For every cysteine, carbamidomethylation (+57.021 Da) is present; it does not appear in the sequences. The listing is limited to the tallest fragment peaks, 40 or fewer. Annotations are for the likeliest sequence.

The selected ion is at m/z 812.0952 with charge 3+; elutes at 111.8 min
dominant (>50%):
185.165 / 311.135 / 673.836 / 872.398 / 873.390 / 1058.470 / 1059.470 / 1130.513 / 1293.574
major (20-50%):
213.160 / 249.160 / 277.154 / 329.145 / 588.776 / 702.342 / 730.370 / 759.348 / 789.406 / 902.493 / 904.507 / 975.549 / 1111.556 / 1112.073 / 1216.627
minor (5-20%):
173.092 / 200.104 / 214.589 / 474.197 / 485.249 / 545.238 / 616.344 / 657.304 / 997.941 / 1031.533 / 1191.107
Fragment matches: y(9) 904.507; y(10) +A 975.549; y(21)++ 1111.556; b(2) +VI 213.160; b(10)++ 588.776; b(12)++ +LG 673.836; b(13)++ +L 730.370; a(2) 185.165
Proposed peptide: VILSVHCHDDLGLATANSLTAVK [about even]
Neutral mass: 2433.264 Da

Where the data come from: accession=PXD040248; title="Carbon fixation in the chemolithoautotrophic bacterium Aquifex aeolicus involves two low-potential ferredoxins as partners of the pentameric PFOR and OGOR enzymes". In terms of species, the sample is from Aquifex aeolicus. The sample: strain: VF5; material: cells; medium: SME mineral medium with H2/CO2 and thiosulfate; time: late exponential phase; extract: soluble fraction. Digest: trypsin. Instrument: Q Exactive; fragmentation: HCD.